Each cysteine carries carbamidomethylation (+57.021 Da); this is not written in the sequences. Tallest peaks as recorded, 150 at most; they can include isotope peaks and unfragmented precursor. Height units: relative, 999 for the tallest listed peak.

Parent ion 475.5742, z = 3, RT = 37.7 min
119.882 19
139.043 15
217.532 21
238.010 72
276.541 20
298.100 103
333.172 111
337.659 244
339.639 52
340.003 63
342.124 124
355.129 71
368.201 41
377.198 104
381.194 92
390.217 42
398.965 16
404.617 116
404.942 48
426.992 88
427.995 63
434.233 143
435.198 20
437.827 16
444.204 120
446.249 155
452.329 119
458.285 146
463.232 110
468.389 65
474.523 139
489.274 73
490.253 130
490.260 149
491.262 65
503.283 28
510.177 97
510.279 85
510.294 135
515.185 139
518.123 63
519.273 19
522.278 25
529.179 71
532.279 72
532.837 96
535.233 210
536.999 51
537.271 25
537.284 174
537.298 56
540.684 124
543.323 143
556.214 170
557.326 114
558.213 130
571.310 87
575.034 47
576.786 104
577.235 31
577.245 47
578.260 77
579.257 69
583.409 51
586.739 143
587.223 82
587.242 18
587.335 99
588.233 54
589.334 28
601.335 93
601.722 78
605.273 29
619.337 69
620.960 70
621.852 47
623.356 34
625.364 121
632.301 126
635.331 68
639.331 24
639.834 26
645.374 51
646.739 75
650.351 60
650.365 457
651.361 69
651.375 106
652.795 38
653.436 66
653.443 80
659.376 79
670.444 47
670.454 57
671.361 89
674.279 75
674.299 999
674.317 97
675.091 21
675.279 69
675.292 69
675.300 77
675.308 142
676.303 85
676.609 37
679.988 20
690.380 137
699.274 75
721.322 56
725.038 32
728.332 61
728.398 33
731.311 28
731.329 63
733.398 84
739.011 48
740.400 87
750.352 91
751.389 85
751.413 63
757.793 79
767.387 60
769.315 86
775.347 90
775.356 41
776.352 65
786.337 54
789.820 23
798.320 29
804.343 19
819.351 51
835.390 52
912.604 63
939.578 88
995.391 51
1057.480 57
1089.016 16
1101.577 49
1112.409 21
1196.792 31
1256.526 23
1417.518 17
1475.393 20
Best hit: KGFGFITPDEGEK
Assignment confidence: firm, 99%
Molecular formula: C65H97N15O21
Calculated mass: 1423.6983 Da
Error: +1.7 ppm
Matched intensity: 22%
Bond coverage: 6 of 12
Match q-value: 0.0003
Species: Candidatus Lokiarchaeum
Observed mass: 1423.701 Da
Residues the ladder does not order: K1-G4, D9-E10, G11-K13
Peaks accounted for:
- 333.172: y3
- 337.659: y6^2+
- 390.217: b4
- 444.204: y4-18
- 519.273: b5-18
- 537.284: b5
- 577.245: y5
- 650.365: b6
- 651.375: b6 isotope
- 674.299: y6
- 733.398: b7-18
- 751.413: b7
- 775.347: y7
- 776.352: y7 isotope

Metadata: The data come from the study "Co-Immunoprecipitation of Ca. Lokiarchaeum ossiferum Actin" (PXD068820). Sample organism: Candidatus Lokiarchaeum ossiferum. Recorded for this sample: material: formaldehyde-crosslinked cell lysate; treatment: anti-Lokiactin antibody pull-down; extract: immunoprecipitation, on-bead digest. enzyme=trypsin. Recorded on timsTOF HT.